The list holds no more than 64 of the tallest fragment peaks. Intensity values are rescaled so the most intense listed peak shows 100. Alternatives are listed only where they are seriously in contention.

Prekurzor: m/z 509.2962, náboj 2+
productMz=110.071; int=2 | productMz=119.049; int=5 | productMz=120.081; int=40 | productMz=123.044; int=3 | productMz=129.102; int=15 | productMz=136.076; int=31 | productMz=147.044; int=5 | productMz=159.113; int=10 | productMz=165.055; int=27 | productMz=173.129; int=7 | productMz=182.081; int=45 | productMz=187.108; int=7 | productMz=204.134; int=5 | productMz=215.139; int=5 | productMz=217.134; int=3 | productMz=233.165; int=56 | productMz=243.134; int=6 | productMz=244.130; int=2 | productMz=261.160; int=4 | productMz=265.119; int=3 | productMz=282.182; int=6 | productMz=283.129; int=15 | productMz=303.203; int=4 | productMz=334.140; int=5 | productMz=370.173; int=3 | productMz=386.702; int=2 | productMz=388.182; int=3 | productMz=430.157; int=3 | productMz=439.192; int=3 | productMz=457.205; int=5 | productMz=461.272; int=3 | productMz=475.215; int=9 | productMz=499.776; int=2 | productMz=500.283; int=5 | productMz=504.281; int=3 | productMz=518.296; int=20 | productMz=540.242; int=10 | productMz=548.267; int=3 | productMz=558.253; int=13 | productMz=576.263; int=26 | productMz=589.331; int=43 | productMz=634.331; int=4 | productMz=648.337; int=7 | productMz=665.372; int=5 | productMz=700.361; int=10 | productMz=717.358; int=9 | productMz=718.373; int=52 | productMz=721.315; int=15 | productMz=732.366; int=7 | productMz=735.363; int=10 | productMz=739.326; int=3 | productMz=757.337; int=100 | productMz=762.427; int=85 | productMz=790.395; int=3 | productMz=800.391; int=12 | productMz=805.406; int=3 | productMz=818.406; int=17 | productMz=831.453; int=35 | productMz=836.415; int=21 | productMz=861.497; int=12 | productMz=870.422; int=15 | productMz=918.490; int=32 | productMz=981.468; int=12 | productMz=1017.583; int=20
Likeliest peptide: GVVPFSQRK (secure, 98%)
Modified residues: none
Precursor mass error: +1.1 ppm
Matched intensity: 22%
Bond coverage: 4 of 8
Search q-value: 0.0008
Source protein: E3 ubiquitin-protein ligase UBR5 (UBR5, O95071)
Location: 495-503
Species: Homo sapiens
Peak labels:
m/z 762.427: y6
m/z 120.081: immonium F
m/z 518.296: y4
m/z 1017.583: precursor
m/z 129.102: a2
m/z 861.497: y7
m/z 648.337: y5-NH3
m/z 500.283: b5
m/z 665.372: y5
Likely co-fragmented peptide: FIKDGSSTY [z=2] - y1 182.081, b2 261.160, y2 283.129, b4 504.281, b7 735.363, y7 757.337, b8 836.415, y8 870.422

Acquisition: Taxon: Homo sapiens. Experimental condition: material: primary tumor tissue (colon); clinical group: colorectal adenocarcinoma; extract: HLA class I peptides (W6/32 immunoprecipitation). Protease digestion: not performed. MS/MS acquired on Orbitrap Ascend.